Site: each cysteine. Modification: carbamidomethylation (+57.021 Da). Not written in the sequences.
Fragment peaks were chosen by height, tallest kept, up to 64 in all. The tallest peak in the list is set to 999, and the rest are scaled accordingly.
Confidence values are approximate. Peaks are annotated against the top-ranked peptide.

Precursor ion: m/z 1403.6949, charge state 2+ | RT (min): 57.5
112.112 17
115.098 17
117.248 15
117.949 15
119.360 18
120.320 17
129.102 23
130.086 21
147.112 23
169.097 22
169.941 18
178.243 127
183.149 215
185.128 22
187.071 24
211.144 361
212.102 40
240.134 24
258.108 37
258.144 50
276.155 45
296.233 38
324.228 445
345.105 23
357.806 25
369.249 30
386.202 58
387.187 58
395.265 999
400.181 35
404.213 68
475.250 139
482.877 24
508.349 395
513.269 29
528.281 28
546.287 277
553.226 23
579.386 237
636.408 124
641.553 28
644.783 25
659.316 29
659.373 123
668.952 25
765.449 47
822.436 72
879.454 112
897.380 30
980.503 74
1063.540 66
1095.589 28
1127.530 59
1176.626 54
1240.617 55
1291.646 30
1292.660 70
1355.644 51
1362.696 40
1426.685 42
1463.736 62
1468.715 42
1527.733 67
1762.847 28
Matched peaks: 147.11 is y1 | 276.16 is y2 | 404.21 is y3 | 475.25 is y4 | 546.29 is y5 | 659.37 is y6 | 822.44 is y7 | 879.45 is y8 | 980.50 is y9 | 1127.53 is y10 | 1240.62 is y11 | 1355.64 is y12 | 1426.69 is y13 | 1527.73 is y14 | 211.14 is b2 | 324.23 is b3 | 395.27 is b4 | 508.35 is b5 | 579.39 is b6 | 636.41 is b7 | 765.45 is b8 | 129.10 is y1-H2O | 130.09 is y1-NH3 | 258.14 is y2-H2O | 386.20 is y3-H2O | 387.19 is y3-NH3 | 528.28 is y5-H2O | 1063.54 is y10-CH4SO | 1176.63 is y11-CH4SO | 1291.65 is y12-CH4SO | 1463.74 is y14-CH4SO | 1362.70 is b14-H2O | 183.15 is a2 | 296.23 is a3 | 185.13 is int. IA | 187.07 is int. GE | 258.11 is int. QE | 345.11 is int. NDD | 369.25 is int. IALA | 400.18 is int. AAQE
Top candidate: (+26.02)-ALIALAGEANDDVTADLM(+15.99)TGYIAAQEK
Match probability: 0.90
PTMs: an acetaldehyde adduct on the N-terminus and oxidation on M18; Theoretical neutral mass: 2805.3742 Da; Error: +0.4 ppm; Cleavages seen: 21 of 26; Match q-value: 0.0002; Residues whose order the peaks leave open: A1-L2, A9-V13

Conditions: The sample was sourced from Prevotella intermedia ATCC 25611 = DSM 20706. Experimental condition: strain: ATCC 25611; medium: brain-heart infusion and tryptic soy broth with hemin, vitamin K and cysteine; time: 24 h growth. Digest: trypsin. Run on Orbitrap Fusion Lumos.